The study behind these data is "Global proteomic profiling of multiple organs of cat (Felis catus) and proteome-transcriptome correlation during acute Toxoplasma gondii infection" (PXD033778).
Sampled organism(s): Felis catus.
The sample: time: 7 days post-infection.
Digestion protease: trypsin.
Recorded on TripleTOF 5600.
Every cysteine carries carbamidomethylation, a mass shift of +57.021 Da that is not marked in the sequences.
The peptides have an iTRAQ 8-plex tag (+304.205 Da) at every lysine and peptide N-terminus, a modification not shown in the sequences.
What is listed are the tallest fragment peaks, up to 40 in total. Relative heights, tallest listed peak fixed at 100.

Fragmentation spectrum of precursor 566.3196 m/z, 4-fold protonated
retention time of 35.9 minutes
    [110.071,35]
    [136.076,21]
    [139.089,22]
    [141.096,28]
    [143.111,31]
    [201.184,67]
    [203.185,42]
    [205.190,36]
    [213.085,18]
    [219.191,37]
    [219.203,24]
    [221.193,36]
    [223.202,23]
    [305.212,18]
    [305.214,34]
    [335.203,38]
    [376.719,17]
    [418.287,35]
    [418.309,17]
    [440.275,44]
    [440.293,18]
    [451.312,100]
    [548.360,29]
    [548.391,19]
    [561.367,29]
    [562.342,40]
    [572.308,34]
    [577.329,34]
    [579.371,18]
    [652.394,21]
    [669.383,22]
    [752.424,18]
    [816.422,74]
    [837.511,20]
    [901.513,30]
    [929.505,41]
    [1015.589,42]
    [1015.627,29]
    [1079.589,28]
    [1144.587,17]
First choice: LHNM[+15.9949]IVDLDNVVQK
Certainty: good
Modifications: oxidation on M4
Formula: C85[13C]14H168N26[15N]2O29S
Calculated monoisotopic mass: 2261.2663 Da
Matched intensity: 38%
Cleavages seen: 7 of 13
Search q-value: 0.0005
Precursor neutral mass: 2261.249 Da
Order not shown by the fragments: H2-N3, V6-D7, L8-V12
Peak assignments:
451.31 y1 +K
579.37 y2 +Q
418.29 b1 +L
669.38 b3 +HN
335.20 b3^2
816.42 b4 +M[+15.9949]
929.51 b5 +I
572.31 b7^2 +VD
562.34 y2-NH3
752.42 b4-CH4SO
901.51 a5
110.07 imm. H